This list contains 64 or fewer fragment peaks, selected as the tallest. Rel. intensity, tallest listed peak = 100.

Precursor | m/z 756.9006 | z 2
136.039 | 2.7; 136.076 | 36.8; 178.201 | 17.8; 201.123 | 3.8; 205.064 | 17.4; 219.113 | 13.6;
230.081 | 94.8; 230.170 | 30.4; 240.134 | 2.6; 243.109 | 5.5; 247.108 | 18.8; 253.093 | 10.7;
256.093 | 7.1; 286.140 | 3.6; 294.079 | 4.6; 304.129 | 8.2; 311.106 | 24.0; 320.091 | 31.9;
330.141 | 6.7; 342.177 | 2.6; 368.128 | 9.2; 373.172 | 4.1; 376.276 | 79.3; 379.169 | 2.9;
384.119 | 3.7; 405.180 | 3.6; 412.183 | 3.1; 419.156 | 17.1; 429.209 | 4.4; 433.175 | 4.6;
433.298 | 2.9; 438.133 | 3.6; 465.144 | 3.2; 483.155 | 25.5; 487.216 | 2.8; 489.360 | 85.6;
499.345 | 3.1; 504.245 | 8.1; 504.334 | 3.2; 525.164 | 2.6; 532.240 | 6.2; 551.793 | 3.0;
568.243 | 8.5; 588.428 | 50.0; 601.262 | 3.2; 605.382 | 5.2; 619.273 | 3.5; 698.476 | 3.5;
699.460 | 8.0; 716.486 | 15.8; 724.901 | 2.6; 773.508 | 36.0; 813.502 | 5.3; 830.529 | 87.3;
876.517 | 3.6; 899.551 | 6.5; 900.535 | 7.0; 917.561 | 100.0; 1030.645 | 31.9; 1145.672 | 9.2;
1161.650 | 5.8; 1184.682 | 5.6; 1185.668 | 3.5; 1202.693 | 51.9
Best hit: YM[+15.9949]GDLSGGQVLK[+229.1629]
Estimated confidence: near certain
Mods: oxidation on M2 and a TMT 6/10/11-plex tag on K12
Elemental formula: C63[13C]4H110N15[15N]O21S
Mass error: +0.6 ppm
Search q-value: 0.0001
Observed mass: 1511.787 Da
Labelled peaks: 917.561 is y7, 830.529 is y6, 489.360 is y2, 376.276 is y1, 1202.693 is y10, 588.428 is y3, 136.076 is Imm-Y, 773.508 is y5, 320.091 is internal M[+15.9949]GD, 1030.645 is y8, 230.170 is whole tag, 483.155 is b4, 311.106 is b2, 247.108 is b2-CH4SO, 205.064 is internal M[+15.9949]G, 419.156 is b4-CH4SO, 716.486 is y4, 1145.672 is y9, 368.128 is b3, 304.129 is b3-CH4SO, 699.460 is y4-NH3, 900.535 is y7-NH3, 330.141 is internal SGGQ, 899.551 is y7-H2O, 532.240 is b5-CH4SO, 1184.682 is y10-H2O, 243.109 is internal GGQ, 813.502 is y6-NH3, 433.175 is internal M[+15.9949]GDL, 373.172 is internal GDLS, 201.123 is internal LS, 286.140 is internal GDL, 1185.668 is y10-NH3, 619.273 is b6-CH4SO, 698.476 is y4-H2O, 465.144 is b4-H2O, 342.177 is internal GGQV, 724.901 is precursor-CH4SO²⁺

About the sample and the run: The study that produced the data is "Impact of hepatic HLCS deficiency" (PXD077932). The sample was taken from Mus musculus. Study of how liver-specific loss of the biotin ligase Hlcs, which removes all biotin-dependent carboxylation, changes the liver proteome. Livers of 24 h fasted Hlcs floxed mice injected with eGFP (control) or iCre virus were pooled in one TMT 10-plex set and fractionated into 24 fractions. Sample conditions: run type: fraction series; material: liver; genotype: Hlcs floxed; time: 24 h fasted; tmt mix: eGFP-injected control and iCre-injected Hlcs liver knockout; fraction: 19. Enzyme used for proteolysis: trypsin. Spectra were acquired by HCD fragmentation; the instrument was Orbitrap Fusion Lumos.